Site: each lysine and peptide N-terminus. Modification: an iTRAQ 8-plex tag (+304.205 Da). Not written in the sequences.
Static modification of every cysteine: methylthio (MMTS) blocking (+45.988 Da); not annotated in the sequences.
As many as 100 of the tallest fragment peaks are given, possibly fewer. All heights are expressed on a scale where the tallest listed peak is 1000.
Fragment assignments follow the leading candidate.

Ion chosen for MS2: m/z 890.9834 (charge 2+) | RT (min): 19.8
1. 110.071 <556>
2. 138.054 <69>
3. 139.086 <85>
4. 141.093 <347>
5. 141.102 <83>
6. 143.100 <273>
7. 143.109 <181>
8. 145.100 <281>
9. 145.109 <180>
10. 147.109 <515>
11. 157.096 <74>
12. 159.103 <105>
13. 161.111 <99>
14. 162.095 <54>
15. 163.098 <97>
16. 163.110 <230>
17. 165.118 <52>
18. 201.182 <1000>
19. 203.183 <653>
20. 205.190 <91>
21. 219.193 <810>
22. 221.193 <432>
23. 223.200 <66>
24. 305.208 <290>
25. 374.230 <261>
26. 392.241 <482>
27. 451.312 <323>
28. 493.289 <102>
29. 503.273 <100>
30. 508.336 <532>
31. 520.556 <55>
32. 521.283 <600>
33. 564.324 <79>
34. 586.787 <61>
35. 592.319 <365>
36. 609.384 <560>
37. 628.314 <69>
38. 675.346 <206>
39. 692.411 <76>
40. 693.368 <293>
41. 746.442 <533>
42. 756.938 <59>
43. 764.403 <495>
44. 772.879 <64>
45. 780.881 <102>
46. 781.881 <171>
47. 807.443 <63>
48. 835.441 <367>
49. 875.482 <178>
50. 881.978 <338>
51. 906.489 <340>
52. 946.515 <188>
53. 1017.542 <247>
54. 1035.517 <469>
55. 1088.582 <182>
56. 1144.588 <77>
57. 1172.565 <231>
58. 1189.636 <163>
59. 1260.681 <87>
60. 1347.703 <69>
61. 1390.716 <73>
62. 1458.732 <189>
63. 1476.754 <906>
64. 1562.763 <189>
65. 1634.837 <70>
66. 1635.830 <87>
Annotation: 451.31 [y_1 +K], 508.34 [y_2 +G], 609.38 [y_3 +T], 746.44 [y_4 +H], 875.48 [y_5 +E], 946.52 [y_6 +A], 1017.54 [y_7 +A], 1088.58 [y_8 +A], 1189.64 [y_9 +T], 1260.68 [y_10 +A], 392.24 [b_1 +S], 521.28 [b_2 +E], 592.32 [b_3 +A], 693.37 [b_4 +T], 764.40 [b_5 +A], 835.44 [b_6 +A], 906.49 [b_7 +A], 1035.52 [b_8 +E], 1172.57 [b_9 +H], 586.79 [b_9++], 503.27 [b_2-H2O], 675.35 [b_4-H2O], 628.31 [b_10-H2O++], 493.29 [a_2], 564.32 [a_3], 807.44 [a_6], 1144.59 [a_9], 881.98 [p-H2O++], 110.07 [Imm-H], 305.21 [tag ion]
Proposed sequence: SEATAAAEHTGK
ID confidence: 99%
Modifications: only the fixed ones | Elemental formula: C61[13C]14H125N21[15N]2O26 | Monoisotopic mass: 1779.9576 Da | Precursor error: -3.0 ppm | Bond coverage: 11 of 11 | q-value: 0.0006 | Source protein: Phosphoenolpyruvate carboxykinase [GTP] (PEPCK, A0A0V1DZG1) | Protein positions: 519-530 | Protein's organism: Trichinella pseudospiralis | Precursor neutral mass: 1779.952 Da | Residues the ladder does not order: none

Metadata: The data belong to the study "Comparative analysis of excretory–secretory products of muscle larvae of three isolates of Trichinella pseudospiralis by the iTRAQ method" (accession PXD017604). Sample: Trichinella pseudospiralis. Experimental condition: material: excretory-secretory products of muscle larvae; time: muscle larva stage; isolates mixed: USA, Australia, Russia (2 channels each). Proteolysis: trypsin. Instrument: Q Exactive.